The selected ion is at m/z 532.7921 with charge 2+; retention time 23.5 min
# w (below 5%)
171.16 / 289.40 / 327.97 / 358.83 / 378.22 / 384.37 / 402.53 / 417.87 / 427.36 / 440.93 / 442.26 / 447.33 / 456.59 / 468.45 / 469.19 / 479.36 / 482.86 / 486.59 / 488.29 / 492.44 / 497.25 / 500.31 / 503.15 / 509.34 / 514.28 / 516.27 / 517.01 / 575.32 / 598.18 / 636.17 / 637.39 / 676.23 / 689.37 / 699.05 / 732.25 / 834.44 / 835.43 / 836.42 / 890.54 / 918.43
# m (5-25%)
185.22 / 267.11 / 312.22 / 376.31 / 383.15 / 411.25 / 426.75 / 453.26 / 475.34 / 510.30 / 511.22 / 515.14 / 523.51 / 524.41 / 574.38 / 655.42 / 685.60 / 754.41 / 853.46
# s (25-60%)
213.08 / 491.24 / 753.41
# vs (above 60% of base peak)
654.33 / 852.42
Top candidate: LVVVYDSNR (prob. 99%)
Formula: C47H77N13O15
Explained intensity: 68%
Bond coverage: 6 of 8
Protein match: Transketolase (Tb08.11J15.550, Q57YL8)
Residues: 179-187
Protein's organism: Trypanosoma brucei
Neutral mass: 1063.570 Da
Fragment annotation:
m/z 376.31: y3
m/z 491.24: y4
m/z 654.33: y5
m/z 753.41: y6
m/z 852.42: y7
m/z 426.75: y7++
m/z 213.08: b2
m/z 312.22: b3
m/z 411.25: b4
m/z 574.38: b5
m/z 689.37: b6
m/z 890.54: b8
m/z 834.44: y7-H2O
m/z 185.22: a2
m/z 492.44: y4 isotope
m/z 575.32: b5 isotope
m/z 655.42: y5 isotope
m/z 754.41: y6 isotope
m/z 853.46: y7 isotope

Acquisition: Source organism: Trypanosoma brucei. Sample conditions: material: cell lysate; treatment: affinity pull-down with TbUMSBP2 bait; extract: high-salt eluate, SDS-PAGE gel band, tryptic digest. Cleaved with trypsin. Run on LTQ Orbitrap, fragmented with CID. The fragment scans are low resolution (about ±0.5 m/z).